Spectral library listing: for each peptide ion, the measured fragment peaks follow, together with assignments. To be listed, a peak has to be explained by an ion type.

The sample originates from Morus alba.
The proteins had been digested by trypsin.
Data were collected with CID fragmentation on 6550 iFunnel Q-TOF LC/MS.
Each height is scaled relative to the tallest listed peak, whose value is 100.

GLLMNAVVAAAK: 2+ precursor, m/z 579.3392
#1 86.096 <100.0> [imm. L/I]
#2 104.050 <11.5> [imm. M]
#3 143.116 <22.1> [a2]
#4 271.176 <5.8> [y6-NH3^2]
#5 284.198 <43.3> [b3]
#6 289.190 <12.6> [y3]
#7 360.219 <7.6> [y4]
#8 459.283 <9.1> [y5]
#9 494.284 <35.5> [y10^2]
#10 558.358 <31.9> [y6]
#11 570.816 <9.9> [precursor-NH3^2]
#12 600.316 <8.5> [b6]
#13 629.405 <14.0> [y7]
#14 743.436 <10.4> [y8]
#15 781.420 <12.9> [b8-NH3]
#16 869.481 <6.8> [b9]
#17 874.477 <30.5> [y9]
#18 923.512 <6.3> [b10-NH3]
#19 987.567 <8.9> [y10]
#20 1011.556 <7.7> [b11]
Conf.: very high

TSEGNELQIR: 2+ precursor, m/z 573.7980
#1 102.056 <18.1> [imm. E]
#2 161.092 <21.7> [a2]
#3 171.074 <34.1> [b2-H2O]
#4 175.119 <46.3> [y1]
#5 189.085 <100.0> [b2]
#6 288.201 <15.7> [y2]
#7 300.118 <15.5> [b3-H2O]
#8 416.261 <9.3> [y3]
#9 479.758 <33.3> [y8^2]
#10 529.338 <45.1> [y4]
#11 601.212 <9.8> [b6-NH3]
#12 618.240 <6.4> [b6]
#13 658.388 <21.8> [y5]
#14 713.307 <8.3> [b7-H2O]
#15 772.442 <8.2> [y6]
#16 829.450 <34.3> [y7]
#17 958.486 <51.5> [y8]
#18 1045.515 <11.5> [y9]
Conf.: high

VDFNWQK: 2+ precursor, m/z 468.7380
#1 72.080 <100.0> [imm. V]
#2 73.082 <18.9> [imm. V M+1]
#3 120.078 <27.4> [imm. F]
#4 147.110 <13.8> [y1]
#5 187.110 <22.5> [a2]
#6 215.101 <32.2> [b2]
#7 275.172 <10.3> [y2]
#8 461.244 <29.4> [y3]
#9 575.299 <21.6> [y4]
#10 722.360 <69.3> [y5]
#11 790.349 <6.8> [b6]
#12 837.388 <32.9> [y6]
Conf.: high

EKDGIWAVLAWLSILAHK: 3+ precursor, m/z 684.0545
#1 72.079 <57.4> [imm. V]
#2 86.095 <96.3> [imm. L/I]
#3 110.072 <21.3> [imm. H]
#4 129.100 <61.0> [y1-H2O]
#5 240.137 <66.7> [b2-H2O]
#6 284.167 <13.5> [y2]
#7 355.213 <17.9> [y3]
#8 391.256 <10.9> [y7^2]
#9 391.691 <27.8> [b7-H2O^2]
#10 450.233 <12.0> [b8^2]
#11 450.278 <10.5> [y4-H2O]
#12 497.778 <9.1> [b9-H2O^2]
#13 498.272 <10.8> [b9-NH3^2]
#14 543.274 <14.6> [b5]
#15 581.382 <22.1> [y5]
#16 661.401 <14.4> [y12^2]
#17 668.413 <50.3> [y6]
#18 678.049 <83.7> [precursor-H2O^3]
#19 678.392 <100.0> [precursor-NH3^3]
#20 735.407 <16.2> [b13^2]
#21 781.496 <27.8> [y7]
#22 783.427 <17.3> [b14-NH3^2]
#23 800.383 <16.7> [b7]
#24 839.483 <10.1> [y15^2]
#25 881.444 <23.4> [b8-H2O]
#26 897.005 <19.9> [y16^2]
#27 967.568 <16.8> [y8]
#28 994.539 <10.3> [b9-H2O]
#29 1038.602 <20.8> [y9]
#30 1083.573 <22.7> [b10]
Conf.: very high

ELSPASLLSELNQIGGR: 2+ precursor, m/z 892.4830
#1 70.063 <13.7> [imm. P]
#2 86.094 <100.0> [imm. L/I]
#3 232.138 <27.9> [y2]
#4 243.137 <15.2> [b2]
#5 256.128 <40.4> [int SPA]
#6 289.161 <68.0> [y3]
#7 298.175 <26.2> [int LSP]
#8 314.207 <21.1> [int SLL]
#9 402.240 <17.2> [y4]
#10 480.237 <16.3> [b5-H2O]
#11 498.260 <31.4> [b5]
#12 513.271 <18.2> [y5-NH3]
#13 569.328 <19.5> [int PASLLS]
#14 585.284 <28.9> [b6]
#15 635.337 <41.7> [y12-NH3^2]
#16 698.366 <16.6> [b7]
#17 719.377 <41.4> [y14-NH3^2]
#18 727.903 <64.0> [y14^2]
#19 757.429 <16.4> [y7]
#20 762.419 <11.8> [y15-H2O^2]
#21 771.410 <59.8> [y15^2]
#22 811.461 <27.7> [b8]
#23 883.474 <20.5> [precursor-H2O^2]
#24 886.472 <30.1> [y8]
#25 898.501 <39.8> [b9]
#26 955.480 <18.3> [y9-H2O]
#27 973.506 <75.7> [y9]
#28 1086.582 <58.8> [y10]
#29 1286.702 <20.9> [y12]
#30 1454.788 <37.9> [y14]
#31 1495.795 <32.4> [b14]
Conf.: very high